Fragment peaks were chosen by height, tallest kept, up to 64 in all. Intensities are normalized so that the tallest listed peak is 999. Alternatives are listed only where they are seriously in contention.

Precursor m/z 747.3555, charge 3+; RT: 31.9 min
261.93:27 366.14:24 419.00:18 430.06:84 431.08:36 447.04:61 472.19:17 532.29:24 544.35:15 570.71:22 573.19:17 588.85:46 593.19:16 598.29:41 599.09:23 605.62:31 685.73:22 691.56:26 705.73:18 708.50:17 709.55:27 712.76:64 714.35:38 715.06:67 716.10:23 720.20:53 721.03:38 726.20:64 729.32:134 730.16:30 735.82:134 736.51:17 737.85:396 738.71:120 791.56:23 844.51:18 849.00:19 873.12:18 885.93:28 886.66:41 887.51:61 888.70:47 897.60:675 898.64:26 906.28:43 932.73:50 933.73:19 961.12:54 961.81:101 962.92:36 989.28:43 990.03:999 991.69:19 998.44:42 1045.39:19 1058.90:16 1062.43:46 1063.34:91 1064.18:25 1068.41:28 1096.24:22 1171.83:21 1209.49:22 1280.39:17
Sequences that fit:
  NM(ox)GGAPDAMVAIGADHEDIAIR	very high, 98%
Chemical formula: C92H150N28O33S2 | Precursor mass error: +3.8 ppm | Source protein: Small ribosomal subunit protein uS2 (rpsB, B2UPX6) | Location: 153-174 | Organism: Akkermansia muciniphila | Precursor neutral mass: 2239.045 Da | Order taken from the database: G4-A5, P6-D7, A8-A11, I12-R22
Labelled peaks: 261.93 is b2 | 430.06 is b5-NH3 | 447.04 is b5 | 791.56 is y15^2+ | 897.60 is y17^2+ | 961.81 is y19^2+ | 990.03 is y20^2+ | 1063.34 is y21^2+ | 1209.49 is y11

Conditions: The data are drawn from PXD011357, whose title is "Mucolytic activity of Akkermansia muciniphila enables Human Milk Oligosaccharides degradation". The sample under study is from Akkermansia muciniphila ATCC BAA-835. The study asks whether Akkermansia muciniphila can grow on human milk and degrade human milk oligosaccharides using its mucin-degrading enzymes. Label-free proteomics compared cells grown in basal medium with purified mucin (15 h) against cells grown with 10% human milk (48 h), with 4 biological replicates each and each gel lane cut into three slices. Conditions of this sample: strain: Muc T (ATCC BAA-835); material: cells; genotype: wild type; medium: basal medium with 0.5% purified mucin; time: 15 h. The digest was prepared with trypsin. Mass spectrometer LTQ Orbitrap, fragmentation CID. MS2 resolution: low (0.5 m/z tolerance).